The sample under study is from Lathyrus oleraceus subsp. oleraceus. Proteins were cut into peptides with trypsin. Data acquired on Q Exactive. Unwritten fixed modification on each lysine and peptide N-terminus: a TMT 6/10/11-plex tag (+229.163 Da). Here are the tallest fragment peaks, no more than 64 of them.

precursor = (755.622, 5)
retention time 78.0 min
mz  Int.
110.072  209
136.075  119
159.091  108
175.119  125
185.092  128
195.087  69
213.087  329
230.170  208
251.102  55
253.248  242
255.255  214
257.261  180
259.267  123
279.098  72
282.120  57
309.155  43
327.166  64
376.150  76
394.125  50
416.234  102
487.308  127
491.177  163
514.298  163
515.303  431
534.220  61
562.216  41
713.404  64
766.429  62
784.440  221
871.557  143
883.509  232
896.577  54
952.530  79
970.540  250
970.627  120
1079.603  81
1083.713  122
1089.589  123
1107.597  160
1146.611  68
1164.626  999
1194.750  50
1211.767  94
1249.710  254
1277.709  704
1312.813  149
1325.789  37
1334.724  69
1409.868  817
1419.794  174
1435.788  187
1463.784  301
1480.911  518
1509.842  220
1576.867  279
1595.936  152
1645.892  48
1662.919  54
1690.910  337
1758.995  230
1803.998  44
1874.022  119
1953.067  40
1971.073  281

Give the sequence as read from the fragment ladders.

Neutral mass 3773.074 Da (precursor m/z 755.622, 5+).

Beginning at water plus a proton (19.018), read the y ions from the C-terminus:
y1 175.119: +156.101 = R
y? 514.298: +339.179 = an unassigned stretch
y? 871.557: +357.259 = K(+229.16)
y? 970.627: +99.070 = V
y? 1083.713: +113.086 = L/I
y? 1211.767: +128.054 = Q
y? 1312.813: +101.046 = T
y? 1409.868: +97.055 = P
y? 1480.911: +71.043 = A
y? 1595.936: +115.025 = D
y? 1758.995: +163.059 = Y
y? 1874.022: +115.027 = D
y? 1971.073: +97.051 = P
From the last y ion to the whole peptide (MH+): 1803.01 = an unassigned stretch

b ladder as read from the N-terminus, with a proton (1.007) as the base:
b? 416.234: +415.227 = a mass that would fit W, or A + D, or E + G, after taking off the terminal +229.16
b? 515.303: +99.069 = V
b? 713.404: +198.101 = a mass that would fit P + T
b? 784.440: +71.036 = A
b? 883.509: +99.069 = V
b? 970.540: +87.031 = S
b? 1107.597: +137.057 = H
b? 1164.626: +57.029 = G
b? 1277.709: +113.083 = L/I
b? 1463.784: +186.075 = W
b? 1576.867: +113.083 = L/I
b? 1690.910: +114.043 = N
b? 1803.998: +113.088 = L/I

These singly charged ions give only part of the sequence: {415.227}V{198.101}AVSHGLWLNLPDYDAPTQLVK{339.179}R. L is written for L/I.

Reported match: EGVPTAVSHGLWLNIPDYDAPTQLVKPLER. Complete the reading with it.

- [+229.1629]-EG: calculated 415.227, observed 415.227
- PT: calculated 198.100, observed 198.101
- PLE: calculated 339.179, observed 339.179
Its calculated mass is 3773.056 Da, and the precursor gives 3773.074.

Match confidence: near certain
Ions assigned: 175.119 is y1 | 514.298 is y4 | 871.557 is y5 | 970.627 is y6 | 1083.713 is y7 | 1211.767 is y8 | 1312.813 is y9 | 1409.868 is y10 | 1480.911 is y11 | 1595.936 is y12 | 1758.995 is y13 | 1874.022 is y14 | 1971.073 is y15 | 416.234 is b2 | 515.303 is b3 | 713.404 is b5 | 784.440 is b6 | 883.509 is b7 | 970.540 is b8 | 1107.597 is b9 | 1164.626 is b10 | 1277.709 is b11 | 1463.784 is b12 | 1576.867 is b13 | 1690.910 is b14 | 1803.998 is b15 | 1194.750 is y8-NH3 | 1953.067 is y15-H2O | 766.429 is b6-H2O | 952.530 is b8-H2O | 1089.589 is b9-H2O | 1146.611 is b10-H2O | 487.308 is a3 | 1079.603 is a9 | 1249.710 is a11 | 1435.788 is a12 | 1662.919 is a14 | 185.092 is PD-CO internal | 195.087 is HG internal | 213.087 is PD internal | 251.102 is DY-CO internal | 279.098 is DY internal | 282.120 is SHG internal | 309.155 is PTQ-H2O internal | 327.166 is PTQ internal | 376.150 is PDY internal | 394.125 is DYD internal | 491.177 is PDYD internal | 562.216 is PDYDA internal | 896.577 is PTQLVK internal | 110.072 is Imm-H | 136.075 is Imm-Y | 159.091 is Imm-W | 230.170 is whole tag